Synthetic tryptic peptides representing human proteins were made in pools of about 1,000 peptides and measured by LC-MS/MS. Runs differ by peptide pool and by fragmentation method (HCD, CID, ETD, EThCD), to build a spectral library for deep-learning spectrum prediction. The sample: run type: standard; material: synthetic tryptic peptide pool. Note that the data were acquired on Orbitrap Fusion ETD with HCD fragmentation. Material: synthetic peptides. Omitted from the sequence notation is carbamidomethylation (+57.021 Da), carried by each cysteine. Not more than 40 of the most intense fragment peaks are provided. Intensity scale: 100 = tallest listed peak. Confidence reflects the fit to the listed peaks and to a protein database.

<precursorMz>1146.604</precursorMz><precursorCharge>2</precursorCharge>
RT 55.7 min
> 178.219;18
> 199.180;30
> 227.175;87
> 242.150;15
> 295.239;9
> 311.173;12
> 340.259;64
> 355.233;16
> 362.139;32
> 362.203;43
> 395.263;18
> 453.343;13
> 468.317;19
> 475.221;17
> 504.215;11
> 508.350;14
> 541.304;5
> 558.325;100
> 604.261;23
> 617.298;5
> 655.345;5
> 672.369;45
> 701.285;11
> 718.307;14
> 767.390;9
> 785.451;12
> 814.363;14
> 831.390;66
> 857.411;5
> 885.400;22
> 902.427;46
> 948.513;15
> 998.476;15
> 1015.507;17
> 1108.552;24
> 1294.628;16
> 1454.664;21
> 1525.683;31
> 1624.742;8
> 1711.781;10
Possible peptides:
1. ILLLQSVACWCYLNPVSQK: secure, 99%
PTMs: only the fixed ones
Calculated mass: 2291.1806 Da
Share of listed intensity explained: 62%
Cleavages seen: 14 of 18
Observed mass: 2291.193 Da
Peak annotations: 558.33: y5, 227.18: b2, 340.26: b3, 672.37: y6, 362.20: y3, 1525.68: y12, 199.18: a2, 1108.55: y9, 1454.66: y11, 468.32: internal LLLQ, 355.23: internal LLQ, 1294.63: y10, 948.51: y8, 242.15: internal LQ, 453.34: b4, 785.45: y7, 311.17: internal NPV, 1711.78: y14, 1624.74: y13, 655.35: y6-NH3, 541.30: y5-NH3